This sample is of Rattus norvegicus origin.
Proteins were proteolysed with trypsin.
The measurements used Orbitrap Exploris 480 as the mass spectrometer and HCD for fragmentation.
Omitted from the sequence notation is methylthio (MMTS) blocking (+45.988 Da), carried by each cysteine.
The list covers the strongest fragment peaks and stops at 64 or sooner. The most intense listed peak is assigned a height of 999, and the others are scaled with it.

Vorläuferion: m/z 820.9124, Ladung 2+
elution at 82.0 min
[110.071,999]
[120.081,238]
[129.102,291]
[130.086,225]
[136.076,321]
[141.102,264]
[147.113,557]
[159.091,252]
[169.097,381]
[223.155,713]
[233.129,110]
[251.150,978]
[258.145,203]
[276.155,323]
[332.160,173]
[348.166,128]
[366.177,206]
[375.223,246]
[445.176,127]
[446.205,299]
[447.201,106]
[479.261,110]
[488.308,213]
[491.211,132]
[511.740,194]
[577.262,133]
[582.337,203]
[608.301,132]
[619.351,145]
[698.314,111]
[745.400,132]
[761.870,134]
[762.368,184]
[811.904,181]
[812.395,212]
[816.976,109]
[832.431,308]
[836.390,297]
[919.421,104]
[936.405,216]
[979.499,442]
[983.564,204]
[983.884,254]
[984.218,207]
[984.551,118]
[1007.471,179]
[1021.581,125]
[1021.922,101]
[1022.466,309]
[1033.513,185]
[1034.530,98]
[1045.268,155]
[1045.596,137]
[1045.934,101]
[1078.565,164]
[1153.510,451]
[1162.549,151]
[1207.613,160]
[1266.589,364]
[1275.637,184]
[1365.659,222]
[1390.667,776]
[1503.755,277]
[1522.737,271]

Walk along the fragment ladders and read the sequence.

The precursor, m/z 820.9124 with charge state 2+, has neutral mass 1639.810 Da.

Take water plus a proton (19.018) as the start and read the y series from the C-terminus:
y1 147.113: +128.095 = K
y2 276.155: +129.042 = E
y3 375.223: +99.068 = V
y4 488.308: +113.085 = L/I
y5 619.351: +131.043 = M
y ion 1033.513: +414.162 = a gap (residues unknown)
y ion 1162.549: +129.036 = E
y ion 1275.637: +113.088 = L/I
y ion 1390.667: +115.030 = D
y ion 1503.755: +113.088 = L/I
The last y ion falls 137.06 short of MH+, which corresponds to H

From a start of one proton (1.007), the b ions read from the N-terminal end:
b2 251.150: +250.143 = maybe H + L/I; order not shown
b3 366.177: +115.027 = D
b4 479.261: +113.084 = L/I
b5 608.301: +129.040 = E
b7 836.390: +228.089 = maybe M + P, or N + N; order not shown
b8 1022.466: +186.076 = W
b9 1153.510: +131.044 = M
b10 1266.589: +113.079 = L/I
b11 1365.659: +99.070 = V
From the final b ion to the full peptide (MH+, water subtracted): 257.15 = maybe E + K, or R + T; order not shown

Together the steps give HLDLE<gap 228.089>WMLVEK, with each open stretch written as its mass. Any L could be I.

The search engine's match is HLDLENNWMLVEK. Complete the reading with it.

NN weighs 228.086, for the gap of 228.089.
Peptide mass: 1639.803 Da (calculated).

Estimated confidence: 99%
Annotation:
147.113  y1
276.155  y2
375.223  y3
488.308  y4
619.351  y5
1033.513  y8
1162.549  y9
1275.637  y10
1390.667  y11
1503.755  y12
251.150  b2
366.177  b3
479.261  b4
608.301  b5
836.390  b7
1022.466  b8
511.740  b8++
1153.510  b9
577.262  b9++
1266.589  b10
1365.659  b11
129.102  y1-H2O
130.086  y1-NH3
258.145  y2-H2O
348.166  b3-H2O
223.155  a2
811.904  parent-H2O++
812.395  parent-NH3++
110.071  H immonium
159.091  W immonium